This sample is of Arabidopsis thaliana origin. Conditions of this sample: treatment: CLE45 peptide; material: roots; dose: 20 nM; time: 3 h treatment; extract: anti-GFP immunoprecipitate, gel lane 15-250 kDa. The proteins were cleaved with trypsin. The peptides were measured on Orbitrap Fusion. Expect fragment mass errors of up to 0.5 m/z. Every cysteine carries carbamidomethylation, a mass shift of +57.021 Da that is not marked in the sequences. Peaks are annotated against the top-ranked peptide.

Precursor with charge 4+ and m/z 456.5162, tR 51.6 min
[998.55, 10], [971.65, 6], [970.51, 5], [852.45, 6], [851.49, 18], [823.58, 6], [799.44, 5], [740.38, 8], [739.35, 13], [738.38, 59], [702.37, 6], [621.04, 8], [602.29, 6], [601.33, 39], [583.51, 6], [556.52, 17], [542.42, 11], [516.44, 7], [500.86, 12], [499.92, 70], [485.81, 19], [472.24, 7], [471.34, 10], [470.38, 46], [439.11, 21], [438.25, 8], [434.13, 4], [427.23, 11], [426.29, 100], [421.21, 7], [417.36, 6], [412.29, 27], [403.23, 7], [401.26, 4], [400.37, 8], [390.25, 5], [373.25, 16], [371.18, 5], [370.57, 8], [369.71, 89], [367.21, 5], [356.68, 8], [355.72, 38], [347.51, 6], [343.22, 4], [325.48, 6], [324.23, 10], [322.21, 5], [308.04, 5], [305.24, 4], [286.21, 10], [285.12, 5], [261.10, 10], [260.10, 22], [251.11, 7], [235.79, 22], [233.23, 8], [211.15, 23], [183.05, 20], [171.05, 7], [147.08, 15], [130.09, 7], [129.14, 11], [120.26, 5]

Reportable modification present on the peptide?
No modifications to list.

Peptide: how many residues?
15 residues in total.

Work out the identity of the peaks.
129.14 (y1-H2O), 147.08 (y1), 235.79 (y4²⁺), 260.10 (y2), 367.21 (b3-H2O), 369.71 (b6²⁺), 373.25 (y3), 417.36 (b7-H2O²⁺), 426.29 (b7²⁺), 470.38 (y4), 471.34 (y4 iso1), 499.92 (b8²⁺), 556.52 (b9²⁺), 583.51 (y5), 601.33 (b5), 602.29 (b5 iso1), 621.04 (b10²⁺), 738.38 (b6), 739.35 (b6 iso1), 851.49 (b7), 852.45 (b7 iso1), 998.55 (b8)

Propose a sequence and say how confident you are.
{"IRDTDHLFIELPLLK": "99%"}

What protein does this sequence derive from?
Methionine--tRNA ligase, cytoplasmic (At4g13780, Q9SVN5), residues 199 to 213; it is shared, with other genes numbering 4.